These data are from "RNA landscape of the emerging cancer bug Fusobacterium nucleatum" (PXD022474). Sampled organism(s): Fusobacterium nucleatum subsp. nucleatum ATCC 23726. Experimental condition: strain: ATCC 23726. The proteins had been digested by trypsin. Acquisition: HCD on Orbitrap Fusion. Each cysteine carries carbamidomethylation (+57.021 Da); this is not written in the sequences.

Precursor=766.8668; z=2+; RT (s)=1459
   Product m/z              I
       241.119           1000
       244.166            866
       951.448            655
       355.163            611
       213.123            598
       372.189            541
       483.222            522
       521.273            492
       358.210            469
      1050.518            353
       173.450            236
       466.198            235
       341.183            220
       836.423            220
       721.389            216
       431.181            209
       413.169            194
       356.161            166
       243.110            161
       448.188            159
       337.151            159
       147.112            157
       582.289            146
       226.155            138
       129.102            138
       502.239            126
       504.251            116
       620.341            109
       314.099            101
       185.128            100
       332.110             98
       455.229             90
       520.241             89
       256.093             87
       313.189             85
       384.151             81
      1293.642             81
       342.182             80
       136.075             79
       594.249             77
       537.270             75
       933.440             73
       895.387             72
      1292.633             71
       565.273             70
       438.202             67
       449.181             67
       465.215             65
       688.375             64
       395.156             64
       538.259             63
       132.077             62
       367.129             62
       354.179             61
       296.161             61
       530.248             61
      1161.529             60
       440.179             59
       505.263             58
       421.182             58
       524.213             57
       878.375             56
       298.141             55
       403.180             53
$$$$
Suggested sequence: [Delta:H(2)C(2)]-VDNQVDDTVYNPK
Confidence: 80%
Lower-ranked matches: none in contention
Precursor neutral mass: 1531.719 Da
Fragment assignments:
y1: 147.112
y2: 244.166
y3: 358.210
y4: 521.273
y5: 620.341
y6: 721.389
y7: 836.423
y8: 951.448
y9: 1050.518
y11: 1292.633
b2: 241.119
b3: 355.163
b4: 483.222
b5: 582.289
y1-18: 129.102
y2-18: 226.155
y3-17: 341.183
y4-17: 504.251
y8-18: 933.440
y10-17: 1161.529
b3-18: 337.151
b4-18: 465.215
b4-17: 466.198
b8-18: 895.387
a2: 213.123
a4: 455.229
int(NQ): 243.110
int(DDT-18): 314.099
int(DDT): 332.110
int(VDDT): 431.181
imm Y: 136.075
y11 isotope: 1293.642